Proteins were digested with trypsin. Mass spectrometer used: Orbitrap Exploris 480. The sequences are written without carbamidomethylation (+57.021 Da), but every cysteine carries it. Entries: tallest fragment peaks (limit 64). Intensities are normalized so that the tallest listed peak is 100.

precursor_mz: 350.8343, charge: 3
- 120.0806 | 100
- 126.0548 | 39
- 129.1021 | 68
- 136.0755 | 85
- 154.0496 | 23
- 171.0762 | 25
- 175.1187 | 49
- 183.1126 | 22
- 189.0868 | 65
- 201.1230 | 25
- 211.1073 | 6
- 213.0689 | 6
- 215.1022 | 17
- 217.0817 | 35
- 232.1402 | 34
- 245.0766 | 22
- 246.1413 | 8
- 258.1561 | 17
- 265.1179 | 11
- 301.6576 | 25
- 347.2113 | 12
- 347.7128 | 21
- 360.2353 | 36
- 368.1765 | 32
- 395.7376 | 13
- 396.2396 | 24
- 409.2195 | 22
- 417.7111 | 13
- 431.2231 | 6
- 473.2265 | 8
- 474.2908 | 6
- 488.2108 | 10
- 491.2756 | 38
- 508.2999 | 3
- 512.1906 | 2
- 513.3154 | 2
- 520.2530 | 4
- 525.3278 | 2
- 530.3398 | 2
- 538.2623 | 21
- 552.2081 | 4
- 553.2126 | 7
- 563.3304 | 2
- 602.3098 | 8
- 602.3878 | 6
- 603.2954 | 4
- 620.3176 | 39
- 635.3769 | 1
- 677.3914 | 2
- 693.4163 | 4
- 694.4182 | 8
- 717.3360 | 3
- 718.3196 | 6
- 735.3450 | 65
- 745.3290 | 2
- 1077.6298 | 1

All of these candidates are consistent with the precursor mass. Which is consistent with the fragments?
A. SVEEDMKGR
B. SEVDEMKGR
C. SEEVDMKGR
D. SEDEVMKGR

The answer is B, SEVDEMKGR. Matching b and y ions: 7 for A, 10 for B, 7 for C and 7 for D.

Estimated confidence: 99%
Ion assignments: 175.1187 = y1; 189.0868 = a2; 215.1022 = int VD; 217.0817 = b2; 232.1402 = y2; 245.0766 = int DE; 246.1413 = y4^2; 301.6576 = y5-18^2; 360.2353 = y3; 368.1765 = y6^2; 417.7111 = y7^2; 473.2265 = y8-18^2; 491.2756 = y4; 602.3098 = y5-18; 603.2954 = y5-17; 620.3176 = y5; 717.3360 = y6-18; 718.3196 = y6-17; 735.3450 = y6